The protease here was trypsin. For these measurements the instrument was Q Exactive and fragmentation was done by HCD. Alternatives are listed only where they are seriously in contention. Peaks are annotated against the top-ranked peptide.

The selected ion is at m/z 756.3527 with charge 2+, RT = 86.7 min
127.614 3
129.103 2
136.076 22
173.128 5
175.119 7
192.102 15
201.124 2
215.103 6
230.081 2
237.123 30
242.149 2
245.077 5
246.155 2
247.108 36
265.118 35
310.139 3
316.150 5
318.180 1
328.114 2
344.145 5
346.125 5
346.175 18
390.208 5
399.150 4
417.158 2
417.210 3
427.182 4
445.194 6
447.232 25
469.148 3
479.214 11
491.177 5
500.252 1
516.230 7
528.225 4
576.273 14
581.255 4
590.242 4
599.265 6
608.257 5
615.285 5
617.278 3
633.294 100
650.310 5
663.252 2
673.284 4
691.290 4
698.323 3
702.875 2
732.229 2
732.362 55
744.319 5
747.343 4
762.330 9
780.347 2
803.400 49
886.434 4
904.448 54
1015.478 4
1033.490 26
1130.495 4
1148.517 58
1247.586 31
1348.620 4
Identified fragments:
| m/z | ion |
|---|---|
| 136.076 | Imm-Y |
| 173.128 | TV-CO internal |
| 175.119 | y1 |
| 201.124 | TV internal |
| 215.103 | VD internal |
| 237.123 | a2 |
| 245.077 | DE internal |
| 246.155 | y2 |
| 247.108 | b2-H2O |
| 265.118 | b2 |
| 316.150 | TVD internal |
| 328.114 | DET-H2O internal |
| 344.145 | VDE internal |
| 346.125 | DET internal |
| 346.175 | b3-H2O |
| 390.208 | y4 |
| 417.158 | DETA internal |
| 445.194 | TVDE internal |
| 447.232 | y5 |
| 479.214 | b4 |
| 576.273 | y6 |
| 590.242 | b5-H2O |
| 608.257 | b5 |
| 615.285 | y7-H2O |
| 633.294 | y7 |
| 691.290 | b6-H2O |
| 732.362 | y8 |
| 747.343 | precursor-H2O^2+ |
| 762.330 | b7-H2O |
| 780.347 | b7 |
| 803.400 | y9 |
| 886.434 | y10-H2O |
| 904.448 | y10 |
| 1015.478 | y11-H2O |
| 1033.490 | y11 |
| 1148.517 | y12 |
| 1247.586 | y13 |
Possible sequences:
1. YTVDETAVGEGGSAR - 99%
Mods: none
Formula: C62H98N18O26
Matched intensity: 87%
Bond coverage: 12 of 14
Observed mass: 1510.691 Da
Stretches of unproven order: Y1-T2, G12-S13